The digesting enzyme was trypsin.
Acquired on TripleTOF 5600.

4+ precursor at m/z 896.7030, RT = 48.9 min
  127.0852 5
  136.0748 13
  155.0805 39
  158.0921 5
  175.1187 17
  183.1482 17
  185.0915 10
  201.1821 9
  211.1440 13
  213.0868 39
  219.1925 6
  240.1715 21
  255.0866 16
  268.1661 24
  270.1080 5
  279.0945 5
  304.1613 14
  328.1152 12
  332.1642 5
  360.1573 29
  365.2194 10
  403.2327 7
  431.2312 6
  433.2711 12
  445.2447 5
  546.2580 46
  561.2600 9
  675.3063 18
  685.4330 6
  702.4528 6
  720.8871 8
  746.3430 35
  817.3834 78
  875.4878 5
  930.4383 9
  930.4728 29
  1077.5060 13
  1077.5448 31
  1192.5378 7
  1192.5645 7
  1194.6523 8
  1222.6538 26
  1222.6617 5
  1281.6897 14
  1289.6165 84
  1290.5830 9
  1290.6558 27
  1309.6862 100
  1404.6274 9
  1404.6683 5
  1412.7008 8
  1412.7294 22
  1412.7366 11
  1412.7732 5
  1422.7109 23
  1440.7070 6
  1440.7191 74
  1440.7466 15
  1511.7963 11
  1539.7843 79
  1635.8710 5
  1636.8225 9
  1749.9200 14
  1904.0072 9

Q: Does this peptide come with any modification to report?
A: Yes. What should be reported: an iTRAQ 8-plex tag on the N-terminus.

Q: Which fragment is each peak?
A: 175.1187 -> y1, 304.1613 -> y2, 561.2600 -> y4, 675.3063 -> y5, 746.3430 -> y6, 817.3834 -> y7, 930.4728 -> y8, 1077.5448 -> y9, 1192.5645 -> y10, 1289.6165 -> y11, 1404.6274 -> y12, 433.2711 -> b1, 702.4528 -> b3, 1222.6538 -> b7, 1309.6862 -> b8, 1440.7191 -> b9, 1539.7843 -> b10, 1636.8225 -> b11, 1749.9200 -> b12, 875.4878 -> b12^2, 1904.0072 -> b14, 158.0921 -> y1-NH3, 685.4330 -> b3-NH3, 1422.7109 -> b9-H2O, 1194.6523 -> a7, 1281.6897 -> a8, 1412.7294 -> a9, 1511.7963 -> a10, 127.0852 -> internal-PG-CO, 155.0805 -> internal-PG, 183.1482 -> internal-PL-CO, 185.0915 -> internal-DP-CO, 211.1440 -> internal-PL, 213.0868 -> internal-DP, 268.1661 -> internal-LPG, 328.1152 -> internal-DPD, 360.1573 -> internal-PDF, 365.2194 -> internal-PLPG, 403.2327 -> internal-FIAA, 431.2312 -> internal-PGIY, 546.2580 -> internal-PGIYD, 136.0748 -> Imm-Y

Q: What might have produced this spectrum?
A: (+304.21)-QLRPYMESMVPLPGIYDPDFIAANQEER - 99%

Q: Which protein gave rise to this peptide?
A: inositol-3-phosphate synthase (Ahy_A03g011898, A0A444ZX63), residues 166 to 193 (not unique: other genes encoding it, 1).

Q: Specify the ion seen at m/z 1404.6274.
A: The ion y12 accounts for m/z 1404.6274: the last 12 residues (DPDFIAANQEER), charge 1+.

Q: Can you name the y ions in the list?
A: y1, y2, y4, y5, y6, y7, y8, y9, y10, y11 and y12.

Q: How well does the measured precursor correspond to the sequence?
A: By calculation the m/z is 896.7021, which means an error of +1.0 ppm.